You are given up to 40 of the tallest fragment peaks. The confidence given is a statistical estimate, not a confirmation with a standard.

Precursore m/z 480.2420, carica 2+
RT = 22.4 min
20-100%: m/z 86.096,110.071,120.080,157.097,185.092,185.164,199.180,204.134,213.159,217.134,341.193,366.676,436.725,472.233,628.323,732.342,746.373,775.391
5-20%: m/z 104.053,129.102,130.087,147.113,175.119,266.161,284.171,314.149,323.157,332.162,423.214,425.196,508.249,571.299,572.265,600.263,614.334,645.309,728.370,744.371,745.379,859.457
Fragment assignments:
147.113,y1 +K
204.134,y2 +G
341.193,y3 +H
472.233,y4 +M
571.299,y5 +V
628.323,y6 +G
775.391,y7 +F
436.725,y8++ +P
185.092,b2 +SP
332.162,b3 +F
129.102,y1-H2O
130.087,y1-NH3
314.149,b3-H2O
157.097,a2
425.196,int. GVMH
104.053,Imm-M
110.071,Imm-H
120.080,Imm-F
Interpretation: SPFGVMHGK
Posterior probability: 99%
Could also be: -
Chemical formula: C43H66N12O11S | Calculated mass: 958.4695 Da | Precursor error: -0.0 ppm | Share of listed intensity explained: 59% | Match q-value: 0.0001 | Residues the ladder does not order: none

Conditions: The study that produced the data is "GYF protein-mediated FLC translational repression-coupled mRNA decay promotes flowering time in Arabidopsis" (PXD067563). The sample is from Arabidopsis thaliana. Protein digestion was performed with trypsin. MS instrument: Orbitrap Eclipse | fragmentation: HCD.